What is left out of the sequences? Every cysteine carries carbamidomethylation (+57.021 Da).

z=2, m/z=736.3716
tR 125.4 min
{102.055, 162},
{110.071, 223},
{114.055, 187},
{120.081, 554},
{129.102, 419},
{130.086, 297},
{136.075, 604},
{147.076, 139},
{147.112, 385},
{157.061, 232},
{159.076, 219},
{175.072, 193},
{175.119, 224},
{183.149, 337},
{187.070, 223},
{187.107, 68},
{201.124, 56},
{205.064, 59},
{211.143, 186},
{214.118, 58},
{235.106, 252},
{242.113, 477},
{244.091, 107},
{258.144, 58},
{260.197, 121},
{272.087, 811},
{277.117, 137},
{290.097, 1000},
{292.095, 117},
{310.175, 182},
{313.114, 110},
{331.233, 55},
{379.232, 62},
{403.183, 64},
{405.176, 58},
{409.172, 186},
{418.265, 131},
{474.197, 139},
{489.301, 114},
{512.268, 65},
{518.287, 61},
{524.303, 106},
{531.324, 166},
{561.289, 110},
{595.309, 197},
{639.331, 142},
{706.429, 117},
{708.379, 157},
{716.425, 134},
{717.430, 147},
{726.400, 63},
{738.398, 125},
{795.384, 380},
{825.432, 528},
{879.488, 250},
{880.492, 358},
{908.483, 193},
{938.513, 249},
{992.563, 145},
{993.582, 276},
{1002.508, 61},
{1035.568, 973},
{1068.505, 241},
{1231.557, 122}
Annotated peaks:
y1 +K: 147.112
y2 +Y: 310.175
y4 +TI: 524.303
y5 +D: 639.331
y6 +V: 738.398
y7 +S: 825.432
y8 +L: 938.513
y9 +P: 1035.568
y9^2: 518.287
b2 +SS: 175.072
b3 +D: 290.097
y1-H2O: 129.102
y1-NH3: 130.086
b2-H2O: 157.061
b3-H2O: 272.087
a2: 147.076
int. PL-CO: 183.149
int. SV: 187.107
int. LS: 201.124
int. PL: 211.143
int. SVDT: 403.183
int. PLSVD: 512.268
imm(F): 120.081
imm(Y): 136.075
Interpretation: SSDFPLSVDTIYK
Confidence: high
Explained intensity: 54% | Source protein: Sacsin (Sacs, Q9JLC8) | Protein positions: 520-532 | Organism: Mus musculus | Precursor neutral mass: 1470.729 Da

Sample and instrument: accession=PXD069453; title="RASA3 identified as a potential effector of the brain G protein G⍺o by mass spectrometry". Taxonomy: Mus musculus. Conditions of this sample: material: whole brain lysate immunoprecipitate; treatment: control IgG IP; extract: gel plug in-gel tryptic digest. The protease here was trypsin. Spectra were acquired on Q Exactive Plus.